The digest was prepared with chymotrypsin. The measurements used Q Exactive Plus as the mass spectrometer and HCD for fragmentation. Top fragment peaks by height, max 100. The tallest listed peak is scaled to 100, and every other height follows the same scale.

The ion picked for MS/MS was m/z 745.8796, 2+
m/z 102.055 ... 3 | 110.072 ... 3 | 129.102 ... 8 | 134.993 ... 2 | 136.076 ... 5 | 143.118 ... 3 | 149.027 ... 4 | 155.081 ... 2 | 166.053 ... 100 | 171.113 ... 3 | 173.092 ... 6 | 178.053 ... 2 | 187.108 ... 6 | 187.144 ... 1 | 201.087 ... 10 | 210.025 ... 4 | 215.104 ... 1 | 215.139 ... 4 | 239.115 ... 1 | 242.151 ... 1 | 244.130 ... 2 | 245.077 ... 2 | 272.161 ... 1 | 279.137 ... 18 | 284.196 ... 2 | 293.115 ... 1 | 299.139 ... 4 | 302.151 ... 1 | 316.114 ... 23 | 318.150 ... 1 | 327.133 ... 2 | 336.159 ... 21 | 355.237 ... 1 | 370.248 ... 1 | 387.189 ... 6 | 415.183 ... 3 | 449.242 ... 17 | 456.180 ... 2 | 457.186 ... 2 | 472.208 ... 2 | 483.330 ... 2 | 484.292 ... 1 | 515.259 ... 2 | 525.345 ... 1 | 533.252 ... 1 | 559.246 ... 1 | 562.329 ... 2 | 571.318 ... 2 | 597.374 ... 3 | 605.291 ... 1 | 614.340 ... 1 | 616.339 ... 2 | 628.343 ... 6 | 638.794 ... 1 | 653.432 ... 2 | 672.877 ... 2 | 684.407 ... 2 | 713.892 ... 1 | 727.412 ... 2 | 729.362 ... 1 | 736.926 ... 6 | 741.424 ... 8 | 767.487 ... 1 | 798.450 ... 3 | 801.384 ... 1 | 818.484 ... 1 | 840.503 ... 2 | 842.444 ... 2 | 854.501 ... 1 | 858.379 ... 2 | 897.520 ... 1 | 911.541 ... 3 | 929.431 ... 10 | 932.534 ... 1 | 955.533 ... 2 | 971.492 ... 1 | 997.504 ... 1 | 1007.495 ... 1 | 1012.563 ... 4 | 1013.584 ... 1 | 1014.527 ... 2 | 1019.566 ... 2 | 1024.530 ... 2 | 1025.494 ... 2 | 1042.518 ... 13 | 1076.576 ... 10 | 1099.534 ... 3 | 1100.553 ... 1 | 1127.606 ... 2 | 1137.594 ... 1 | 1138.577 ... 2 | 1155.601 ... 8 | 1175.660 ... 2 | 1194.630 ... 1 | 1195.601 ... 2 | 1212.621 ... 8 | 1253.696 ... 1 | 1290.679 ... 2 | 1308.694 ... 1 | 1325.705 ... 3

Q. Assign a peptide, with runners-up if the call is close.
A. AEDVGSNKGAIIGLM(+15.99)
Confidence: very high
Not ruled out: none close

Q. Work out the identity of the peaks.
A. 166.053 is y1, 316.114 is b3, 336.159 is y3, 279.137 is y2, 449.242 is y4, 1042.518 is b11, 201.087 is b2, 1076.576 is y11, 929.431 is b10, 1212.621 is b13, 1155.601 is b12, 187.108 is internal DV-CO, 173.092 is a2, 387.189 is a4, 215.139 is y2-CH4SO, 171.113 is internal IG, 415.183 is b4, 1325.705 is b14, 102.055 is Imm-E, 143.118 is internal IG-CO, 1138.577 is b12-NH3, 1025.494 is b11-NH3, 1014.527 is a11, 562.329 is y5, 284.196 is internal IIG, 245.077 is internal ED, 1195.601 is b13-NH3, 1127.606 is a12, 1290.679 is y13, 472.208 is b5, 244.130 is internal VGS, 1137.594 is b12-H2O, 242.151 is internal GAI, 318.150 is y3-H2O, 818.484 is y8, 215.104 is internal DV, 370.248 is internal KGAI, 272.161 is y3-CH4SO

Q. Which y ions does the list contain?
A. y1, y2, y3, y4, y5, y8, y11 and y13.

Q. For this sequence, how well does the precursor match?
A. Calculated m/z 745.8796 implies an error of 0.0 ppm.

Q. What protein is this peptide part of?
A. Amyloid-beta precursor protein (APP, P05067), residues 692 to 706.